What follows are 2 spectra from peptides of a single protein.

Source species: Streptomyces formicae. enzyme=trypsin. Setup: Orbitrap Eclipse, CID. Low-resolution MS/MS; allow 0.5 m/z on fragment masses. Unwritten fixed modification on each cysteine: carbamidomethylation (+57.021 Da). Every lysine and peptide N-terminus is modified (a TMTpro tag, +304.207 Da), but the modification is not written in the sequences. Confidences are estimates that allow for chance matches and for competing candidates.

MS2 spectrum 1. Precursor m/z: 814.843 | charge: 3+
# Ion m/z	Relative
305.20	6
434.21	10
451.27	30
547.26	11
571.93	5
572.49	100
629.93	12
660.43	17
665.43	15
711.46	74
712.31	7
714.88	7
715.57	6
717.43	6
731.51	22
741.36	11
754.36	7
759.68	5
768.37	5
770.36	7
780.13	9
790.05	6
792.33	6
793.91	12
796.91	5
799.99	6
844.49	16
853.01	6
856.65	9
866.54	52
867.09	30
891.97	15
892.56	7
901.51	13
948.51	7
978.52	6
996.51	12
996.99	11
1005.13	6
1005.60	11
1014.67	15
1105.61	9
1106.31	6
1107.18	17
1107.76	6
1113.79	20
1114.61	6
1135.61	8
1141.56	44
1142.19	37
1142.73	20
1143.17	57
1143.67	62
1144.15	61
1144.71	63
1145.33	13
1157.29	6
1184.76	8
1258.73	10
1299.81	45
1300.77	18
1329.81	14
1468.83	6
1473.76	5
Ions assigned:
434.21 → b1
451.27 → y1
547.26 → b2
572.49 → y4²⁺
629.93 → y5²⁺
660.43 → b3
665.43 → y6²⁺
711.46 → y3
712.31 → y3+i
714.88 → y7²⁺
731.51 → b4
799.99 → y9²⁺
844.49 → b5
856.65 → y10²⁺
866.54 → b11²⁺
891.97 → y11²⁺
901.51 → b6
948.51 → y12²⁺
1005.60 → y13²⁺
1014.67 → b7
1113.79 → b8
1114.61 → b8+i
1143.67 → y4
1184.76 → b9
1258.73 → y5
1299.81 → b10
1300.77 → b10+i
1329.81 → y6
Match: ELIALGLVADKPYK, probability 0.99

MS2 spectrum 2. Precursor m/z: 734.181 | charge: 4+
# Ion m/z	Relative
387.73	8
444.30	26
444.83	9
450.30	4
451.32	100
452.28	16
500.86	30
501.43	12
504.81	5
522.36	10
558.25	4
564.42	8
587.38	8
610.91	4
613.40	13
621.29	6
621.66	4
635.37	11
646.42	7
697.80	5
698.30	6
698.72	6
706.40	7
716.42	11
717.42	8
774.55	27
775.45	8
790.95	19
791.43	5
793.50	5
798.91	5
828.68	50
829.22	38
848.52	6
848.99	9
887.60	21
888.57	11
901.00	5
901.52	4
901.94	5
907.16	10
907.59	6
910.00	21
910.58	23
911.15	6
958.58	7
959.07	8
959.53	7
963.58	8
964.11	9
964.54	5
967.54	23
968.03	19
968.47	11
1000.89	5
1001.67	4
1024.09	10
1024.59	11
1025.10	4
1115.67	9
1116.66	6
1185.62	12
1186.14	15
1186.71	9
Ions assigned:
451.32 → y1
452.28 → y1+i
500.86 → b7²⁺
504.81 → y7²⁺
564.42 → y2
610.91 → y9²⁺
621.66 → y3
646.42 → b3
774.55 → b5
793.50 → y5
887.60 → b6
888.57 → b6+i
907.16 → b15²⁺
910.00 → y15²⁺
963.58 → b16²⁺
967.54 → y16²⁺
1024.09 → y17²⁺
1115.67 → b8
1116.66 → b8+i
1186.14 → b21²⁺
Match: LVEAGLIDPSLTTVVLNTGDGLK, probability 0.99

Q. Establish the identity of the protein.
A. Threonine synthase (KY5_3672c, A0A291QA70).

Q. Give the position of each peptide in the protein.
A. ELIALGLVADKPYK (273-286), LVEAGLIDPSLTTVVLNTGDGLK (380-402).

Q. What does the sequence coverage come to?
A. That is 37 of 431 residues, so 9%.